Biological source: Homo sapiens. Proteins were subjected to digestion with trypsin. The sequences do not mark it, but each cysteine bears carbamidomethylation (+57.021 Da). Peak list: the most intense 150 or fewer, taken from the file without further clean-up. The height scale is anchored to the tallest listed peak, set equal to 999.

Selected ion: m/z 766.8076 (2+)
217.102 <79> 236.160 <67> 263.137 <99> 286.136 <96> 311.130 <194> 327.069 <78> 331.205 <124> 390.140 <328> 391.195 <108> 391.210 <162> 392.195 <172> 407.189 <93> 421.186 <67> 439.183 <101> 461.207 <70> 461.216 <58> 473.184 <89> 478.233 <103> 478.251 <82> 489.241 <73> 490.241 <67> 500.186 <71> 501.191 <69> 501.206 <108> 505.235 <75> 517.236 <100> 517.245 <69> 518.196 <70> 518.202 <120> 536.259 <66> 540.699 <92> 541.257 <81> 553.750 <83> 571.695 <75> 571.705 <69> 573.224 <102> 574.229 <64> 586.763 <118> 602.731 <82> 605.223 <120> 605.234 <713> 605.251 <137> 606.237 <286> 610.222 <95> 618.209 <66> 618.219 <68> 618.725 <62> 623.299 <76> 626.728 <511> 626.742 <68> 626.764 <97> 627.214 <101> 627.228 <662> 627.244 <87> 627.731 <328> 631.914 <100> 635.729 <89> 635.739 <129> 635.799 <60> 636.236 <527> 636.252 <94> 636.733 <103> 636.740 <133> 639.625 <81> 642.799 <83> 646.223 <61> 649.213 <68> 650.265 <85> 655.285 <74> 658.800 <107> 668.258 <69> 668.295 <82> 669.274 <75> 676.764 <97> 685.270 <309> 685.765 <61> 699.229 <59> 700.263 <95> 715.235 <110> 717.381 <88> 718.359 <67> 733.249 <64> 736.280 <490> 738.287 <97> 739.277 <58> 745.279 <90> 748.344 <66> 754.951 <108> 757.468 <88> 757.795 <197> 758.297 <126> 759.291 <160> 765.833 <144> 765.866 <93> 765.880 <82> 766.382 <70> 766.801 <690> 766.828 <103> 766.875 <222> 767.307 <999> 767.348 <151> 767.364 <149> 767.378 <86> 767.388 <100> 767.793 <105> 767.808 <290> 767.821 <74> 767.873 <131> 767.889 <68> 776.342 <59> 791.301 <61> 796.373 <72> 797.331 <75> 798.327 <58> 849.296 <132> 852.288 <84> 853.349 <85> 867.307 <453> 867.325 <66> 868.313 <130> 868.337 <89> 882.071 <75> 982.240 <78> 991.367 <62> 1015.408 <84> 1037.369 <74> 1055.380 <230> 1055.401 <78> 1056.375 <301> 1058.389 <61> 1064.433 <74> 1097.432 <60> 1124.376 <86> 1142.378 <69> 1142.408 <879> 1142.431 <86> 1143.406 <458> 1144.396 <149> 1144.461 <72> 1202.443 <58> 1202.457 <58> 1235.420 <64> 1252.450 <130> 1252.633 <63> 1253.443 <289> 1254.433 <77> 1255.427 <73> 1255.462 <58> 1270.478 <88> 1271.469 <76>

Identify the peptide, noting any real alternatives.
YVQSGMMMSQY[Phospho]K
Certainty: 99%
Could also be: none close

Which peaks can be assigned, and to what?
390.140,y2
518.202,y3
605.234,y4
736.280,y5
867.307,y6
1055.380,y8
1142.408,y9
571.705,y9++
1270.478,y10
635.739,y10++
685.270,y11++
263.137,b2
391.195,b3
478.233,b4
797.331,b7
1015.408,b9
849.296,y6-H2O
1037.369,y8-H2O
1124.376,y9-H2O
1252.450,y10-H2O
1253.443,y10-NH3
626.728,y10-H2O++
627.228,y10-NH3++
676.764,y11-NH3++
461.207,b4-NH3
517.236,b5-H2O
757.795,p-H2O++
766.801,p++
606.237,y4 iso1
627.731,y10-NH3++ iso1
685.765,y11++ iso1
758.297,p-H2O++ iso1
767.307,p++ iso1
868.313,y6 iso1
1056.375,y8 iso1
1143.406,y9 iso1

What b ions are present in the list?
b2, b3, b4, b7 and b9.

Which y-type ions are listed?
y2, y3, y4, y5, y6, y8, y9, y10 and y11.

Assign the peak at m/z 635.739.
m/z 635.739 is labelled y10++, which refers to the last 10 residues (QSGMMMSQYK), charge 2+.

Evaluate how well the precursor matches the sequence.
The calculated m/z equals 766.8028; accordingly, the error equals +6.3 ppm.